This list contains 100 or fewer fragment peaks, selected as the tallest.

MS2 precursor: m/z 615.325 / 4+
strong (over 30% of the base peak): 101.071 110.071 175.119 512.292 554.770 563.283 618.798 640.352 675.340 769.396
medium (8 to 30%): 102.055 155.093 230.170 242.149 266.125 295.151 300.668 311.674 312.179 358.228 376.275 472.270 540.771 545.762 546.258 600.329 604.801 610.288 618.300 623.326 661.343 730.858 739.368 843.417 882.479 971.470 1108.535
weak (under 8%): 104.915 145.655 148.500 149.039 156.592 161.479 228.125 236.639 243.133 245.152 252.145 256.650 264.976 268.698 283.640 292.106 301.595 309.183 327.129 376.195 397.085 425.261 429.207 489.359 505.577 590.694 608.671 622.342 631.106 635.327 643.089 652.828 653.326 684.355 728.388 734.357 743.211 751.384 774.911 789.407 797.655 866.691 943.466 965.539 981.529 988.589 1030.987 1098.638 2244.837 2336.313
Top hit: (tmt)-QNQQDQHQIQVLEQSIHR
Reliability: 99%
Mods: a TMT 6/10/11-plex tag on the N-terminus
Formula: C100[13C]4H169N34[15N]O34
Backbone bonds with an ion: 17 of 17
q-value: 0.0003
From protein: Palmdelphin (PALMD, G1T2X6)
Protein positions: 67-84
Precursor neutral mass: 2457.271 Da
Residues the ladder does not order: none
Ions assigned:
| m/z | ion |
|---|---|
| 175.12 | y1 |
| 312.18 | y2 |
| 156.59 | y2++ |
| 425.26 | y3 |
| 512.29 | y4 |
| 256.65 | y4++ |
| 640.35 | y5 |
| 769.40 | y6 |
| 882.48 | y7 |
| 358.23 | b1 |
| 472.27 | b2 |
| 600.33 | b3 |
| 728.39 | b4 |
| 843.42 | b5 |
| 971.47 | b6 |
| 1108.54 | b7 |
| 554.77 | b7++ |
| 618.80 | b8++ |
| 675.34 | b9++ |
| 739.37 | b10++ |
| 295.15 | y2-NH3 |
| 622.34 | y5-H2O |
| 623.33 | y5-NH3 |
| 311.67 | y5-H2O++ |
| 751.38 | y6-H2O |
| 376.20 | y6-H2O++ |
| 545.76 | b7-H2O++ |
| 546.26 | b7-NH3++ |
| 610.29 | b8-NH3++ |
| 730.86 | b10-NH3++ |
| 242.15 | int. QI |
| 243.13 | int. LE |
| 266.13 | int. QH |
| 101.07 | imm Q |
| 102.06 | imm E |
| 110.07 | imm H |
| 230.17 | tag ion |

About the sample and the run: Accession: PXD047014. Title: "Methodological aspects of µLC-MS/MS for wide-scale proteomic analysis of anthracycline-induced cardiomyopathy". Sample from Oryctolagus cuniculus. LV myocardium lysed in SDC/urea, TCEP/MMTS, acetone precipitation, Lys-C/trypsin digestion, TMT 10-plex labelling and pooling, high-pH reversed-phase fractionation, microflow (HALO C18, 1 mm) or nanoflow LC on Q Exactive Plus, positive mode MS2. Sample details: strain: New Zealand White; material: left ventricular myocardium; tmt channels: daunorubicin-treated and saline control, 3 animals each. The peptides come from proteins digested with trypsin. Fragmentation technique: HCD.